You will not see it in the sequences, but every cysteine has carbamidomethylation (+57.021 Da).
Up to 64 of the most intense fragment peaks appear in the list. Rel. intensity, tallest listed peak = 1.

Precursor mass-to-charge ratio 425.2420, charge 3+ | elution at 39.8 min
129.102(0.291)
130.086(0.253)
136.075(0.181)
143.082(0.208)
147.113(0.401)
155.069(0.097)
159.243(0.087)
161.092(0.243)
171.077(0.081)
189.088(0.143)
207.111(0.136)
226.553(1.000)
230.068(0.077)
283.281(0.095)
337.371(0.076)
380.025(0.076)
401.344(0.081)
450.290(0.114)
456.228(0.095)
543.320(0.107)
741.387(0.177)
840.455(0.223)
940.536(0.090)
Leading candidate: STADALRVDVVK
Probability: 90%
Other contenders: none close
PTMs: none | Elemental formula: C54H96N16O19 | Monoisotopic mass: 1272.7038 Da | Error: +0.3 ppm | Explained intensity: 40% | Backbone bonds with an ion: 3 of 11 | Protein: PpiC domain-containing protein (Ferpe_0049, H9U9L8) | Protein positions: 200-211 | Protein's organism: Fervidobacterium pennivorans | Precursor neutral mass: 1272.704 Da | Order taken from the database: S1-T2, A3-D4, A5-V11
Annotation: 129.102: y1-H2O; 130.086: y1-NH3; 147.113: y1; 161.092: a2; 171.077: b2-H2O; 189.088: b2; 450.290: y8(2+); 456.228: b9-H2O(2+); 543.320: y10(2+)

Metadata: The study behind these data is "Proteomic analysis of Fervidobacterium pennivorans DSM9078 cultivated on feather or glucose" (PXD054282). Source organism: Fervidobacterium pennivorans DSM 9078. Conditions of this sample: strain: DSM 9078; genome: CP003260. Enzyme used for proteolysis: trypsin. The experiment used Orbitrap Exploris 480 as its mass spectrometer.